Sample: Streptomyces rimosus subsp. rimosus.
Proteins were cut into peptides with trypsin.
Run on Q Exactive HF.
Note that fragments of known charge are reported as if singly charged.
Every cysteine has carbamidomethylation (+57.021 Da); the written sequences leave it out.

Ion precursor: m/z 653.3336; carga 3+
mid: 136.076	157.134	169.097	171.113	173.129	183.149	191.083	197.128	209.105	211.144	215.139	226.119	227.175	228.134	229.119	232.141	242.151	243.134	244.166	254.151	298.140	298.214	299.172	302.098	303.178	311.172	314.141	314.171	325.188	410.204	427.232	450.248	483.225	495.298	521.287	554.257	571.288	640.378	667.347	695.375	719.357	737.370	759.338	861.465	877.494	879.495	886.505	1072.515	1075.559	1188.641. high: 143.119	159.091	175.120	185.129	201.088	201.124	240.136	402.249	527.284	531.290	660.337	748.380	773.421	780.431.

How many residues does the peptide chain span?
The peptide has 17 residues.

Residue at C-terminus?
That is arginine (R).

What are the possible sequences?
  WTNEEVLAELLEEVAGR (confidence 99%)

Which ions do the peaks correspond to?
660.337 = y6+, 773.421 = y7+, 531.290 = y5+, 175.120 = y1+, 402.249 = y4+, 159.091 = Imm-W, 303.178 = y3+, 314.171 = int. LAE, 232.141 = y2+, 759.338 = b6+, 886.505 = y8+, 228.134 = int. VAG, 1072.515 = b9+

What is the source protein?
NAD dependent epimerase/dehydratase family protein (SRIMR7_13510, A0ABY3YZY6), residues 325 to 341.

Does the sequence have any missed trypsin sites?
No missed sites.